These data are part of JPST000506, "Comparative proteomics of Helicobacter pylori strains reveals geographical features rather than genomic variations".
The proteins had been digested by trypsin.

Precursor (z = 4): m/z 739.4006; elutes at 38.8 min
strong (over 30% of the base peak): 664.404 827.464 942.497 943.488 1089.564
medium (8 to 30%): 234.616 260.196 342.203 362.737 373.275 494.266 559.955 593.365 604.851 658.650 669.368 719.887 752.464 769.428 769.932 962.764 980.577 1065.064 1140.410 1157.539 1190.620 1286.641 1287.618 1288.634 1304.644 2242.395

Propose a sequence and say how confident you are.
DKKPAVILDLDETVLNTFDYAGYLIK, 99%

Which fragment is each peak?
y2+ 260.196
int(ILD) 342.203
y3+ 373.275
y5+ 593.365
b11++ 604.851
y6+ 664.404
b12++ 669.368
b13++ 719.887
b7+ 752.464
b14++ 769.428
b14++ 13C 769.932
y7+ 827.464
y8+ 942.497
b9+ 980.577
y9+ 1089.564
y10+ 1190.620
y11-H2O+ 1286.641
y11-NH3+ 1287.618
y11+ 1304.644

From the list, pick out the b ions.
b7, b9, b11, b12, b13 and b14.

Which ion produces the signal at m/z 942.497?
Peak m/z 942.497 -> y8+: the last 8 residues (DYAGYLIK), charge 1+.

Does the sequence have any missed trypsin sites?
1 altogether: after K2.